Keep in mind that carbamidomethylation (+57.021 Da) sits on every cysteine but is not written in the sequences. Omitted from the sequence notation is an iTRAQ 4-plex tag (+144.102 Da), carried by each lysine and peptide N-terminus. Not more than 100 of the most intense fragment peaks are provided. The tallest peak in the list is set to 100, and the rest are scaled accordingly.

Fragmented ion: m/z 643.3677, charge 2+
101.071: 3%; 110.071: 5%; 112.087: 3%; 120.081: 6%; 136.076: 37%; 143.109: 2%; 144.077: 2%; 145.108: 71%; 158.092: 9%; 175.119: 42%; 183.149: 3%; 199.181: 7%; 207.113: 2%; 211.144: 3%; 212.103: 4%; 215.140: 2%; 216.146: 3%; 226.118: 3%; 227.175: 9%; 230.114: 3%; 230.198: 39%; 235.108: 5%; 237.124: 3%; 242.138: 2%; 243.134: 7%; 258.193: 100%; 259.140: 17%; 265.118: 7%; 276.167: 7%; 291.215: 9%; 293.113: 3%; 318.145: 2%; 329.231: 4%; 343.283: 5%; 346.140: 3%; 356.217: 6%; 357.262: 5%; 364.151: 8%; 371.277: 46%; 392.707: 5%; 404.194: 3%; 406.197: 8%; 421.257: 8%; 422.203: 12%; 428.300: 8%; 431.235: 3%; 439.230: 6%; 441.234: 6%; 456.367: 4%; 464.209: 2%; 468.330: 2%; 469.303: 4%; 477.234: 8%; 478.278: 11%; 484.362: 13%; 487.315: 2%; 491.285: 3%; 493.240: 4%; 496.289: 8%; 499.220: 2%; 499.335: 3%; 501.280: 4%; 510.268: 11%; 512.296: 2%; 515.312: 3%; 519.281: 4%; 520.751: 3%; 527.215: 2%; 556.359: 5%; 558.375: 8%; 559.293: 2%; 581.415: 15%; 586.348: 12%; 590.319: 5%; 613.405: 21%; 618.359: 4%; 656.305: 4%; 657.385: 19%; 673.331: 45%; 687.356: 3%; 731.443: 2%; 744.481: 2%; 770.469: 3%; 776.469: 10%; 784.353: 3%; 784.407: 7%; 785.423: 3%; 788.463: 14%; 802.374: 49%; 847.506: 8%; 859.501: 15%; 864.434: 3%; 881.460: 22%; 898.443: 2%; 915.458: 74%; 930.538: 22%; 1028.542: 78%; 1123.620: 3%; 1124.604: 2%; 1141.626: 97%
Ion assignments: 112.087 R-NH3 immonium, 136.076 Y immonium, 145.108 cleaved tag, 158.092 y1-NH3, 175.119 y1, 199.181 int(II-CO), 207.113 int(YA-CO), 215.140 int(IE-CO), 227.175 int(II), 230.198 a1, 235.108 int(YA), 237.124 int(YT-CO), 243.134 int(IE), 258.193 b1, 259.140 y2-NH3, 265.118 int(YT), 276.167 y2, 293.113 int(EY), 343.283 a2, 346.140 int(EYA-H2O), 356.217 int(IIE), 364.151 int(EYA), 371.277 b2, 406.197 int(IEY), 422.203 y3-NH3, 439.230 y3, 456.367 a3, 477.234 int(IEYA), 484.362 b3, 493.240 y4-NH3, 499.220 int(YAYT), 510.268 y4, 519.281 int(IIEY), 527.215 int(EYAY), 613.405 b4, 656.305 y5-NH3, 673.331 y5, 776.469 b5, 802.374 y6, 847.506 b6, 915.458 y7, 1028.542 y8
Putative peptide: LIIEYAYTR
Certainty: high, 99%
Modified residues: only the fixed ones | Error: +0.7 ppm | Matched intensity: 66% | Taxon: Mus musculus | Observed mass: 1284.721 Da | Residues the ladder does not order: none

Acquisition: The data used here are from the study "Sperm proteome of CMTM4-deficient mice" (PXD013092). The sample was sourced from Mus musculus. Sample details: material: sperm; itraq mix: Cmtm4 knockout and wild type. The peptides come from proteins digested with trypsin. Which instrument? Q Exactive.